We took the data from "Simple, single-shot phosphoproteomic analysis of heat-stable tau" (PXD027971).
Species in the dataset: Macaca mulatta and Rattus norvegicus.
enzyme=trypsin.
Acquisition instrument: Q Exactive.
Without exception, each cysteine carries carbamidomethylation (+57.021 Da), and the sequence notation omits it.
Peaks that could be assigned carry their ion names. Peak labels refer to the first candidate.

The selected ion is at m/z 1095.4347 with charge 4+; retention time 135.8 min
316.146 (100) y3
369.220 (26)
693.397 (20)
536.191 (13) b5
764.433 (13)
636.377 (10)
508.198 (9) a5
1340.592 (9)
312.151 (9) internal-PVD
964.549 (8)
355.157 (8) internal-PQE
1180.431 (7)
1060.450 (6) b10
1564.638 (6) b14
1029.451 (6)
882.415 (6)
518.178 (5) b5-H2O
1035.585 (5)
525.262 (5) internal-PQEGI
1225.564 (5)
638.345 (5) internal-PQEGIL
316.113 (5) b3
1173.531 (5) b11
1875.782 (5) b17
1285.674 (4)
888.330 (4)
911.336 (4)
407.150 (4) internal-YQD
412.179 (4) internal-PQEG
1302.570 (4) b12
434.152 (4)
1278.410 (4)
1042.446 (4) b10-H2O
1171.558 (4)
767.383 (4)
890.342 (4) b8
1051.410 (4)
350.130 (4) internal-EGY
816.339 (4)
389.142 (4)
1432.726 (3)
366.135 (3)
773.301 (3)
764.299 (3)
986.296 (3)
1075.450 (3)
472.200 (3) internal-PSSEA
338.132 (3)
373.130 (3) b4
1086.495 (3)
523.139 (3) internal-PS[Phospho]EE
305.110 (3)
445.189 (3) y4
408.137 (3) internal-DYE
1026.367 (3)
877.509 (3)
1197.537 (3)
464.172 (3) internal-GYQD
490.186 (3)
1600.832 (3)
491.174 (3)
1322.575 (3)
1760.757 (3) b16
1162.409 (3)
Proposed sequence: GEEGYPQEGILEDM[Oxidation]PVDPSSEAYEM[Oxidation]PS[Phospho]EEGYQDYEPEA
Assignment confidence: very low, 25%
Runners-up: GEEGYPQEGILEDM[Oxidation]PVDPSSEAYEM[Oxidation]PSEEGY[Phospho]QDYEPEA, very low, 20%; GEEGYPQEGILEDM[Oxidation]PVDPSS[Phospho]EAYEM[Oxidation]PSEEGYQDYEPEA, very low, 15%; GEEGYPQEGILEDM[Oxidation]PVDPS[Phospho]SEAYEM[Oxidation]PSEEGYQDYEPEA, very low, 10%